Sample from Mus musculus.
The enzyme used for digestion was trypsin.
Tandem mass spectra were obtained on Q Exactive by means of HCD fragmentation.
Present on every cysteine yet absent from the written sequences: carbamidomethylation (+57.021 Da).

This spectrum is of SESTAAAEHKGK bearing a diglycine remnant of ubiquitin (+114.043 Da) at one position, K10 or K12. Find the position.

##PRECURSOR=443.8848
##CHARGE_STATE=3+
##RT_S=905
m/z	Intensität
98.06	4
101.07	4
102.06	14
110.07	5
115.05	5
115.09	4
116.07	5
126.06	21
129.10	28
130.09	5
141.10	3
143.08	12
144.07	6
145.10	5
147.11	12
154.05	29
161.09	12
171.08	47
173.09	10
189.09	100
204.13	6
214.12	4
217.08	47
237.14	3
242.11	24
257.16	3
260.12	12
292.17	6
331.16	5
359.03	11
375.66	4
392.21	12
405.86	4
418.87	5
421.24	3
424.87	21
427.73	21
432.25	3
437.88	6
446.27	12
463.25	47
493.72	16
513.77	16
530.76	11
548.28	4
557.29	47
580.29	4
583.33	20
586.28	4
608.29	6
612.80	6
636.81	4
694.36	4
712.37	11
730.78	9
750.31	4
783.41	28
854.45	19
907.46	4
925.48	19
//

The peptide is SESTAAAEHK(+114.04)GK, with the modification on K10. It is K10, and not K12, that fits y1 at 147.11 and y2 at 204.13.

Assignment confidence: 0.99
Peak identities: imm(E) (102.06); imm(H) (110.07); AA-CO internal (115.09); y1-H2O (129.10); y1-NH3 (130.09); AA internal (143.08); TA-CO internal (145.10); y1 (147.11); TA internal (173.09); a2 (189.09); y2 (204.13); AAA internal (214.12); b2 (217.08); STA-H2O internal (242.11); STA internal (260.12); y4(2+) (292.17); STAA internal (331.16); y6(2+) (392.21); y7(2+) (427.73); p-H2O(3+) (437.88); y3 (446.27); y8(2+) (463.25); y9(2+) (513.77); y10-H2O(2+) (548.28); y10(2+) (557.29); y4 (583.33); y11-H2O(2+) (612.80); y5-H2O (694.36); y5 (712.37); y6 (783.41); y7 (854.45); y8-H2O (907.46); y8 (925.48)